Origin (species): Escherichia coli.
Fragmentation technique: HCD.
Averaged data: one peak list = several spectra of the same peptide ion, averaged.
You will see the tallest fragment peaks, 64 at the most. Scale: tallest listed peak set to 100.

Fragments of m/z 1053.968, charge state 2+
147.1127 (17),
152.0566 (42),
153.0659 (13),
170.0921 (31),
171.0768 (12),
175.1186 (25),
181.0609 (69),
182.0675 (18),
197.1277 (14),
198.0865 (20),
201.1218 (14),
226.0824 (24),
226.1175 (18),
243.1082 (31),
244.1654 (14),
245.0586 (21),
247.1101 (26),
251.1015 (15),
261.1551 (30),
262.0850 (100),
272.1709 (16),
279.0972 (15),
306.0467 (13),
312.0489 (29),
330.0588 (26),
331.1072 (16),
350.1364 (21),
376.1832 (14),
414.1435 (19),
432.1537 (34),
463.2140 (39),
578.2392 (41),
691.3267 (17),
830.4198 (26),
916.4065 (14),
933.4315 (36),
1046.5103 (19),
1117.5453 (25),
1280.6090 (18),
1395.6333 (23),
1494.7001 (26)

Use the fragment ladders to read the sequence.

Precursor m/z 1053.968 at 2+ works out to 2105.921 Da neutral mass.

Stepping through the y ions from the C-terminus, beginning from water plus a proton (19.018):
y1 147.1127: +128.0949 = K
y2 261.1551: +114.0424 = N
y3 376.1832: +115.0281 = D
y4 463.2140: +87.0308 = S
y5 578.2392: +115.0252 = D
y6 691.3267: +113.0875 = L/I
y8 933.4315: +242.1048 = possibly N + Q (order not shown)
y9 1046.5103: +113.0788 = L/I
y10 1117.5453: +71.0350 = A
y11 1280.6090: +163.0637 = Y
y12 1395.6333: +115.0243 = D
y13 1494.7001: +99.0668 = V
Taking the last y ion from MH+ leaves 612.23 = a gap, not read here

Result: <gap 612.23>VDYAL<gap 242.1048>LDSDNK, incomplete where a mass is shown. Mass does not tell L from I, so L stands for either.

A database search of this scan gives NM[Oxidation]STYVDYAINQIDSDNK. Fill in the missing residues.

NM[Oxidation]STY accounts for the 612.23 gap (calc. 612.221).
NQ accounts for the 242.1048 gap (calc. 242.102).
Its calculated mass is 2105.921 Da, and the precursor gives 2105.921.

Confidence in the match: 0.99
Fragment ions: [(147.11, "y1"), (198.09, "b2-CH4SO"), (243.11, "internal NQ"), (245.06, "b2-NH3"), (251.10, "internal DY-CO"), (261.16, "y2"), (262.09, "b2"), (279.10, "internal DY"), (331.11, "b3-H2O"), (350.14, "internal DYA"), (376.18, "y3"), (432.15, "b4-H2O"), (463.21, "y4"), (578.24, "y5"), (691.33, "y6"), (916.41, "y8-NH3"), (933.43, "y8"), (1046.51, "y9"), (1117.55, "y10"), (1280.61, "y11"), (1395.63, "y12"), (1494.70, "y13")]